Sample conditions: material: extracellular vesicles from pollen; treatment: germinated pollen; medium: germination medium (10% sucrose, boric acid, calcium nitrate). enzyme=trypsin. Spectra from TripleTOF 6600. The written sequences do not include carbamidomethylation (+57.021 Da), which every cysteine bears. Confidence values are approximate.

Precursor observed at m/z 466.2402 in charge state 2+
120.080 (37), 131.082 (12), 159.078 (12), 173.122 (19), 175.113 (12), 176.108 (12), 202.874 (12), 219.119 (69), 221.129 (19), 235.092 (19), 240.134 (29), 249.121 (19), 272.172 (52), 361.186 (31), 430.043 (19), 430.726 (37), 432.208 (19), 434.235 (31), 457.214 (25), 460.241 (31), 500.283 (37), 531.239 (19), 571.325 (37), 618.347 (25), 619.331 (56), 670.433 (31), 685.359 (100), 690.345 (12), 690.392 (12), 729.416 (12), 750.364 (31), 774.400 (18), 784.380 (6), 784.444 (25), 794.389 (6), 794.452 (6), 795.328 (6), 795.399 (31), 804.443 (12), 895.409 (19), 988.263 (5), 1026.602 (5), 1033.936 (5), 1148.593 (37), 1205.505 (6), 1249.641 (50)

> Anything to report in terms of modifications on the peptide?
Yes, as follows: oxidation on M1.

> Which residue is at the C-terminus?
Arginine, R.

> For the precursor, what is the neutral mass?
Take the m/z, subtract 1.00728, multiply what remains by 2, and you get 930.466 Da.

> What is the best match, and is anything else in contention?
* M[+15.9949]VNADLPR (prob. 0.90)

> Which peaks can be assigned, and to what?
a2: 219.119
y2: 272.172
precursor-CH4SO(2+): 434.235
y4: 500.283
y5: 571.325
y6: 685.359
y7: 784.444

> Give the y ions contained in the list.
y2, y4, y5, y6 and y7.